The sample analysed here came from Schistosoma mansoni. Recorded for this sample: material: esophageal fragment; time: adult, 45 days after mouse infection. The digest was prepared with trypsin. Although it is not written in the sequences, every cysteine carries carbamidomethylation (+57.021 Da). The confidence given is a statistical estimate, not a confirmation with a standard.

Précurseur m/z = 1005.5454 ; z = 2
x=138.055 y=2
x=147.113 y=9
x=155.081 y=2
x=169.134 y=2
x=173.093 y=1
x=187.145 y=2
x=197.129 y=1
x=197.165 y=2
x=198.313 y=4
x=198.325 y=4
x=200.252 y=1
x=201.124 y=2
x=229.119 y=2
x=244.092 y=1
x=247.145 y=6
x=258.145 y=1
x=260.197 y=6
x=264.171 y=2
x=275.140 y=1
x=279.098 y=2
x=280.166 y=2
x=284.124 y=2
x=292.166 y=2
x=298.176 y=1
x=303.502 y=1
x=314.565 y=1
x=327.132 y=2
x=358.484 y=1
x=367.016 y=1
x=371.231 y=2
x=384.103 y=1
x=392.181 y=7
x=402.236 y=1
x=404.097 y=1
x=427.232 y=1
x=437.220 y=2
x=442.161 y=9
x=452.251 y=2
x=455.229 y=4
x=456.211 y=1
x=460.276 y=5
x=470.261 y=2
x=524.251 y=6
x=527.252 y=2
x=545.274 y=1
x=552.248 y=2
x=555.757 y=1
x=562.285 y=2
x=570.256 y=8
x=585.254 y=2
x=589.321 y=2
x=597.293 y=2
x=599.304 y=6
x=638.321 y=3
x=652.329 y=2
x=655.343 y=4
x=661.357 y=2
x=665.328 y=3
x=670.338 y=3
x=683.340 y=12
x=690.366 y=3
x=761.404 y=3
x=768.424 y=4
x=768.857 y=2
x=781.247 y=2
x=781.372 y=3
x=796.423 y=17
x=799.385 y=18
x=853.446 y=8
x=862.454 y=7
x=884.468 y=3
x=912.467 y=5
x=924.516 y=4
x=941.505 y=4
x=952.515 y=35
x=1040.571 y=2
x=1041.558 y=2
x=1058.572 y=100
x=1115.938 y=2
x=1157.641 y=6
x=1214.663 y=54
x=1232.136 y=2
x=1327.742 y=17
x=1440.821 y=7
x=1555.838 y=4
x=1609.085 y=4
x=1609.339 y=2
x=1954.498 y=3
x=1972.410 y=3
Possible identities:
1. KYYDLLGVPVTATEAEIK, firm, 99%
Elemental formula: C93H148N20O29; Error: +2.1 ppm; Backbone bonds with an ion: 14 of 17; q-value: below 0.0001; Species: Schistosoma mansoni; Neutral mass: 2009.076 Da
Annotated peaks:
ion	m/z
y1	147.113
int. TA-H2O	155.081
int. VP-CO	169.134
int. TA	173.093
int. VP	197.129
int. VT	201.124
int. DL	229.119
y2	260.197
a2	264.171
b2-NH3	275.140
int. YD	279.098
int. PVT-H2O	280.166
b2	292.166
int. PVT	298.176
int. YY	327.132
y3-H2O	371.231
int. YDL	392.181
a3	427.232
b3-H2O	437.220
int. YYD	442.161
b3	455.229
y4	460.276
int. PVTAT	470.261
b4-H2O	552.248
b4	570.256
y5	589.321
int. PVTATE	599.304
a5	655.343
b5-H2O	665.328
b5	683.340
y6	690.366
y7	761.404
a6	768.424
b6	796.423
b7	853.446
y8	862.454
a8	924.516
b8	952.515
y10-H2O	1040.571
y10	1058.572
y11	1157.641
y12	1214.663
y13	1327.742
y14	1440.821